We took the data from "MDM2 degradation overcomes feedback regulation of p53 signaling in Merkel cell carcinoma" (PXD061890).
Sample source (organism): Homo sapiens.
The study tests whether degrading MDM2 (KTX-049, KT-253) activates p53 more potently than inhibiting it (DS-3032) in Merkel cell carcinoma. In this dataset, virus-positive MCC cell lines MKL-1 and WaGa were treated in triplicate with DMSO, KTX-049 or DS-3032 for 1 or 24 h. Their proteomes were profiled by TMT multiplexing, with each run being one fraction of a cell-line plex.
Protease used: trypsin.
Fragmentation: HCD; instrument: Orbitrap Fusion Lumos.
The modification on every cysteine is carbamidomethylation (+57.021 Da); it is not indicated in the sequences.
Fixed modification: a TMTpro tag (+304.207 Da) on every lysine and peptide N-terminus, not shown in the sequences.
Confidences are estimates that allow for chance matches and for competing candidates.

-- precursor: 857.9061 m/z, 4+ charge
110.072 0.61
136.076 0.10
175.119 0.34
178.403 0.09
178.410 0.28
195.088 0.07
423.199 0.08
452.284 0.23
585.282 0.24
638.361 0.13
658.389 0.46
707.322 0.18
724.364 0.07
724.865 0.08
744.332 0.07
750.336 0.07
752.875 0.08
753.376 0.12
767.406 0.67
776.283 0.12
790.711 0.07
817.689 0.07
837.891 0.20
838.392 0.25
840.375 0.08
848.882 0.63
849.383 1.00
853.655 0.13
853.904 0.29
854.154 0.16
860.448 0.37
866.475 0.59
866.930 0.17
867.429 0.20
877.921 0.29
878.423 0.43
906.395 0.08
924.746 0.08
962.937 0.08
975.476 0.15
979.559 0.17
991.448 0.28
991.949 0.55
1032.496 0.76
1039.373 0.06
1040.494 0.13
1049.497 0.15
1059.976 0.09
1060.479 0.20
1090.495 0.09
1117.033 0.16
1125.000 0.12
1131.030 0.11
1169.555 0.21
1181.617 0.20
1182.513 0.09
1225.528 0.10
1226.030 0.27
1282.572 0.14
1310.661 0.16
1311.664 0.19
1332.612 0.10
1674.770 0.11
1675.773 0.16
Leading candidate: FWEVISDEHGIDPTGSYHGDSDLQLER and a sodium ion in place of a proton (+21.982 Da), position not fixed by the fragments
Certainty: 90%
Measured neutral mass: 3427.595 Da
Fragment matches:
110.07,imm. H
136.08,imm. Y
175.12,y1
195.09,internal-HG
452.28,b1
585.28,y10++
638.36,b2
658.39,y5
724.36,b9++
724.87,b9++ isotope
752.88,b10++
753.38,b10++ isotope
767.41,b3
837.89,y15++
838.39,y15++ isotope
853.66,p-NH3++++
853.90,p-NH3++++ isotope
854.15,p-NH3++++ 2nd isotope
860.45,y7
866.48,b4
877.92,b12++
878.42,b12++ isotope
906.40,y16++
962.94,y17++
975.48,y8
979.56,b5
991.45,y18++
991.95,y18++ isotope
1032.50,y9
1059.98,y19++
1060.48,y19++ isotope
1169.56,y10
1181.62,b7
1225.53,y22++
1226.03,y22++ isotope
1310.66,b8
1311.66,b8 isotope
1332.61,y11
1674.77,y15
1675.77,y15 isotope